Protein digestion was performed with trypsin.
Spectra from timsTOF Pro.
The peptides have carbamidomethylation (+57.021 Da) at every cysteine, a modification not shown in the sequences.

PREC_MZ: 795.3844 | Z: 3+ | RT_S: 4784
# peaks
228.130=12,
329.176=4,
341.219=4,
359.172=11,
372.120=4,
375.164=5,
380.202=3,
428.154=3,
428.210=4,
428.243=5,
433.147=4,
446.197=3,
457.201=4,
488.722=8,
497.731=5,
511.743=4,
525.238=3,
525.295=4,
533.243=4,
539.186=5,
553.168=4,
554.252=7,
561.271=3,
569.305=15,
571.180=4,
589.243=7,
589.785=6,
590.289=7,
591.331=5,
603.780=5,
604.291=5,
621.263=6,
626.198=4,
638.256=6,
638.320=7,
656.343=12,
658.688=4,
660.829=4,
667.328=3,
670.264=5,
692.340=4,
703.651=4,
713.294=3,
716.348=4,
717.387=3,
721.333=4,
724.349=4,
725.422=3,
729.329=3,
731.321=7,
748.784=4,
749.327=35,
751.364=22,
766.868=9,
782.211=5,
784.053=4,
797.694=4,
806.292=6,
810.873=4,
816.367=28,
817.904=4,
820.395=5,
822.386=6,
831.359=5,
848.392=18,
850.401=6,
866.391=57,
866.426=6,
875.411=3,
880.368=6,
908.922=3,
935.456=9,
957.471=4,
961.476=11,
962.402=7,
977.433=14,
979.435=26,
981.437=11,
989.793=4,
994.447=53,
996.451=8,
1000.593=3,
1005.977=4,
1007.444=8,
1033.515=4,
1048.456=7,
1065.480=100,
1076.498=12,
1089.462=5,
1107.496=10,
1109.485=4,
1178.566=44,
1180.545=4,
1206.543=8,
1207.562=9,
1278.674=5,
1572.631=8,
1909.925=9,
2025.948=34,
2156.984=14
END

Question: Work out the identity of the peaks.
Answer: 591.331 [y5], 751.364 [y6 +C], 866.391 [y7 +D], 994.447 [y8 +Q], 497.731 [y8++], 1065.480 [y9 +A], 533.243 [y9++], 1178.566 [y10 +L], 589.785 [y10++], 2025.948 [y17], 2156.984 [y18 +M], 228.130 [b2 +IN], 359.172 [b3 +M], 569.305 [b5 +PL], 656.343 [b6 +S], 816.367 [b7 +C], 979.435 [b8 +Y], 1107.496 [b9 +Q], 1206.543 [b10 +V], 848.392 [y7-H2O], 977.433 [y8-NH3], 488.722 [y8-H2O++], 1048.456 [y9-NH3], 638.320 [b6-H2O], 962.402 [b8-NH3], 1089.462 [b9-H2O], 341.219 [int QVL], 428.210 [int LAQD], 539.186 [int SCYQ], 621.263 [int PLSCY], 749.327 [int PLSCYQ], 590.289 [y10++ isotope]

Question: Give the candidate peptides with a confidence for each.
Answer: INMPLSCYQVLAQDCTTELK
Conf.: almost certain